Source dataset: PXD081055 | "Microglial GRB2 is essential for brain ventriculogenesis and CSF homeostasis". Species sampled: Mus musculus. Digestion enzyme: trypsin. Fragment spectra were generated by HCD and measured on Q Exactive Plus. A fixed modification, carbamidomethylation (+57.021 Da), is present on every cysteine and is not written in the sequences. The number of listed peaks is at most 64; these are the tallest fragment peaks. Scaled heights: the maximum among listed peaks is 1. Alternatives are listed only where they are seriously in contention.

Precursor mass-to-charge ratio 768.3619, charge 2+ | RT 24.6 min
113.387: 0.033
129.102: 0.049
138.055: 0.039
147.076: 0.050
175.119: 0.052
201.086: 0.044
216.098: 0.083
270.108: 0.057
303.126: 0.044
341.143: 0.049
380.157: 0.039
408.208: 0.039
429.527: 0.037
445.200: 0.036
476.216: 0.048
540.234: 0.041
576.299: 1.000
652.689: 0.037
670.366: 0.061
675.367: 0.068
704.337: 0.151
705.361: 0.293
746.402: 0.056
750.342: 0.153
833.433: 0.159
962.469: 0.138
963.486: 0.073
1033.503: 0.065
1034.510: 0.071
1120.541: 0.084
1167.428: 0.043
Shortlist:
- EASQSAESAVPASSSK | secure
Molecular formula: C61H102N18O28 | Intensity explained: 60% | Bonds covered: 9 of 15 | Source protein: Microtubule-associated protein 1A (Map1a, Q9QYR6) | Residues: 784-799 | Protein's organism: Mus musculus | Peptide ends: one end was not made by the enzyme
Identified fragments:
* 129.10 = y1-H2O+
* 201.09 = b2+
* 216.10 = int(SQ)
* 270.11 = b3-H2O+
* 408.21 = y4+
* 576.30 = y6+
* 675.37 = y7+
* 746.40 = y8+
* 833.43 = y9+
* 962.47 = y10+
* 1033.50 = y11+
* 1034.51 = y11+ isotope
* 1120.54 = y12+